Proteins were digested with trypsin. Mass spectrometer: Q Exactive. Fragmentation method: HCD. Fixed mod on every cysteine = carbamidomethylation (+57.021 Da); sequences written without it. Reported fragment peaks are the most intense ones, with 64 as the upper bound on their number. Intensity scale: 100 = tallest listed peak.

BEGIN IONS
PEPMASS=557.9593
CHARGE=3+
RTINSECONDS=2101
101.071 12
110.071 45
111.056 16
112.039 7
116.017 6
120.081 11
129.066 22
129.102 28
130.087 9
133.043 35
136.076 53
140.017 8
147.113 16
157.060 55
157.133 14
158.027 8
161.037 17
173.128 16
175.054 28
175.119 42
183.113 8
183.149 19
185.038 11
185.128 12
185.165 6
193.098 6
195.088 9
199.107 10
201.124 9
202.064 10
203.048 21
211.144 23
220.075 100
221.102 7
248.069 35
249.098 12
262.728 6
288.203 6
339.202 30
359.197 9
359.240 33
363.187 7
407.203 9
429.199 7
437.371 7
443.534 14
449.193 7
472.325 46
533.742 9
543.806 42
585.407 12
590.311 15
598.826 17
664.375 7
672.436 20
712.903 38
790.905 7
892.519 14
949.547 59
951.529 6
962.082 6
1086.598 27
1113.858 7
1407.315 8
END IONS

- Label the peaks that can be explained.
  y1 +R 175.119 | y2 +L 288.203 | y3 +A 359.240 | y4 +L 472.325 | y5 +I 585.407 | y6 +S 672.436 | y8 +GY 892.519 | y9 +G 949.547 | y10 +H 1086.598 | y10++ 543.806 | y12++ +LQ 664.375 | y13++ +P 712.903 | b2 +CS 248.069 | y11-H2O++ 598.826 | a1 133.043 | a2 220.075 | internal LA-CO 157.133 | internal SI-CO 173.128 | internal SI-H2O 183.113 | internal PL-CO 183.149 | internal LA 185.128 | internal HG 195.088 | internal SI 201.124 | internal PL 211.144 | internal PLQ 339.202 | Q immonium 101.071 | H immonium 110.071 | Y immonium 136.076

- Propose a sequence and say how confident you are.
  CSPLQHGGYSILALR
Confidence: confident, 99%
Runners-up: none